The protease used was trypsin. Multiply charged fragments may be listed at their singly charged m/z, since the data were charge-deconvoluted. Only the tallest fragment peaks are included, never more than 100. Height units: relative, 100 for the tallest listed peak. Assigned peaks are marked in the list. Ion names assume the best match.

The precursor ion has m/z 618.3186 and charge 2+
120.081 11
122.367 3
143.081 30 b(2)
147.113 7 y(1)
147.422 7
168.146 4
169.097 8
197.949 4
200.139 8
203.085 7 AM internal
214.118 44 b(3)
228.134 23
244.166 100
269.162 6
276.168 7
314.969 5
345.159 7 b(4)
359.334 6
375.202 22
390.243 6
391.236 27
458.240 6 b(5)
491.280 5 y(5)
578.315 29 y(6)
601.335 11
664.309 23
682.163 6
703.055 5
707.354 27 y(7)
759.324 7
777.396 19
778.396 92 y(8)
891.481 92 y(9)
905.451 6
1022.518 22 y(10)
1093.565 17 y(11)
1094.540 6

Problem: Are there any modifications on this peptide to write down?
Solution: The answer is no.

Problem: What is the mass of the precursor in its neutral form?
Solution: Applying (m/z − 1.00728) × 2 yields 1234.623 Da.

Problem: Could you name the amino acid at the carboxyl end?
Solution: Lysine [K].

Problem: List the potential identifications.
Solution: AAAMLAESTGSVK (firm)

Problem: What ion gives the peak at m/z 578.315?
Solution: The m/z 578.315 peak is y(6), meaning the last 6 residues (STGSVK), charge 1+.

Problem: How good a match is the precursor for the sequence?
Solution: Referenced to the computed m/z of 618.3186, the error is -0.1 ppm.

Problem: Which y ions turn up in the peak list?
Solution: y1, y5, y6, y7, y8, y9, y10 and y11.